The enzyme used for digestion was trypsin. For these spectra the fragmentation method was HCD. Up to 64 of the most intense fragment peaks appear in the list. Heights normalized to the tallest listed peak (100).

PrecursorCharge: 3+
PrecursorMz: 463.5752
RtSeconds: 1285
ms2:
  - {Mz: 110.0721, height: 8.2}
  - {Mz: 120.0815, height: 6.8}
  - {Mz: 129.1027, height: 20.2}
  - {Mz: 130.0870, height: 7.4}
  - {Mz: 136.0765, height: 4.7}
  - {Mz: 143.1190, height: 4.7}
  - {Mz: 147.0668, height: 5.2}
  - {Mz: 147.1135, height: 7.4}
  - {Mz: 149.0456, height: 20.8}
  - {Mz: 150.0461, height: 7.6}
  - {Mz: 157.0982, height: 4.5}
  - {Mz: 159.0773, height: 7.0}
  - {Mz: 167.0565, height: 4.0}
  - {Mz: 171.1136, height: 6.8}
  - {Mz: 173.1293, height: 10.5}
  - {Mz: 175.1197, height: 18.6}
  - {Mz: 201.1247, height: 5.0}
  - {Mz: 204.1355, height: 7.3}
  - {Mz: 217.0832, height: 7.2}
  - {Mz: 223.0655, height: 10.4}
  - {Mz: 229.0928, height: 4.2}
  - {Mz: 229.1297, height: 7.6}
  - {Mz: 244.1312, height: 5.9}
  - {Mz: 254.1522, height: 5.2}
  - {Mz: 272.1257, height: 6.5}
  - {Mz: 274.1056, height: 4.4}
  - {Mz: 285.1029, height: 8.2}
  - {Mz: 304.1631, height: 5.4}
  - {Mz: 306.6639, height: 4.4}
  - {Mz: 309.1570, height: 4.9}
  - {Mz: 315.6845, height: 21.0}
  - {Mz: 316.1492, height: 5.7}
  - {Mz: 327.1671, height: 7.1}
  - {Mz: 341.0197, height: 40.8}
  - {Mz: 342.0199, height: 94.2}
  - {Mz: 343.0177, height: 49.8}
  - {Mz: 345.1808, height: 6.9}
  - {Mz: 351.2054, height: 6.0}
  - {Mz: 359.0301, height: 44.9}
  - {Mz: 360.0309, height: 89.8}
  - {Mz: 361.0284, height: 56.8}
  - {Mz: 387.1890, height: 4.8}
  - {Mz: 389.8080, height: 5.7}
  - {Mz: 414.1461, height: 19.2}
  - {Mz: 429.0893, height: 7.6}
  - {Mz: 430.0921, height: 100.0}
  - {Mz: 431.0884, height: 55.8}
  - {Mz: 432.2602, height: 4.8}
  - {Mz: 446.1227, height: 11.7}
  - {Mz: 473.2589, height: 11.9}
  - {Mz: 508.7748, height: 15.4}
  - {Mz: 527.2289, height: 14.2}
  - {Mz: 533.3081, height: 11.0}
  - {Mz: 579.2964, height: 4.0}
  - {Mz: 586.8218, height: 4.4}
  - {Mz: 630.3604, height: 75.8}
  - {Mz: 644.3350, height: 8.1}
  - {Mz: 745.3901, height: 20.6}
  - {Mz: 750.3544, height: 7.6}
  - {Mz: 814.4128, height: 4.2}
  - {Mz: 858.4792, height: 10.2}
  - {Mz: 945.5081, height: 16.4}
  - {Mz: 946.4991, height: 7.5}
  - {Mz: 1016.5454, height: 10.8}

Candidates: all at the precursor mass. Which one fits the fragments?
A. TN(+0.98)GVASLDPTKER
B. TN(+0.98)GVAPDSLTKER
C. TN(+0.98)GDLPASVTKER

Answer A: TN(+0.98)GVASLDPTKER.

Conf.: almost certain
Labelled peaks: y1 175.1197 | y2 304.1631 | y3 432.2602 | y4 533.3081 | y5 630.3604 | y5^2+ 315.6845 | y6 745.3901 | y7 858.4792 | y8 945.5081 | y8^2+ 473.2589 | y9 1016.5454 | y9^2+ 508.7748 | y11^2+ 586.8218 | b2 217.0832 | b3 274.1056 | b7 644.3350 | N(+0.98)GV internal 272.1257 | ASLD internal 387.1890